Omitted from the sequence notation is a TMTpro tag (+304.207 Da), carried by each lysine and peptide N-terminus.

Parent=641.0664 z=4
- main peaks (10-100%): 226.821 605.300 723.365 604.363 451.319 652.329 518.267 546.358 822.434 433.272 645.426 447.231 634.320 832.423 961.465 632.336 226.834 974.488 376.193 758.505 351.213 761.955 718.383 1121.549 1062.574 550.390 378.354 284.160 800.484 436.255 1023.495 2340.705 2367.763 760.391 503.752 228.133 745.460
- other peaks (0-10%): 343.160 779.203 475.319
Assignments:
y3	376.193
y4	447.231
y5	518.267
y6	605.300
y7	718.383
y8	832.423
y9	961.465
b1	436.255
b3	652.329
b4	723.365
b5	822.434
b3-H2O	634.320
internal-NL	228.133
internal-NLD	343.160
Proposed peptide: MESAVSNLDVSYENLSAANSR
Confidence: secure
Lower-ranked matches: none found
Molecular formula: C100[13C]7H174N28[15N]2O40S; Calculated mass: 2560.2400 Da; Share of listed intensity explained: 43%; Backbone bonds with an ion: 11 of 20; Observed mass: 2560.236 Da; Order taken from the database: E2-S3, S6-Y12, N19-R21

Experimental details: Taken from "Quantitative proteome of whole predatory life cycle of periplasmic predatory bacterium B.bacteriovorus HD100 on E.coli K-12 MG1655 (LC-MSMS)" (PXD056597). Organism: Bdellovibrio bacteriovorus HD100. Sample conditions: strain: HD100 and K-12 MG1655; material: cell pellet; genotype: wild type; medium: Ca/HEPES buffer. The digest was prepared with trypsin. These spectra were measured on Orbitrap Fusion Lumos.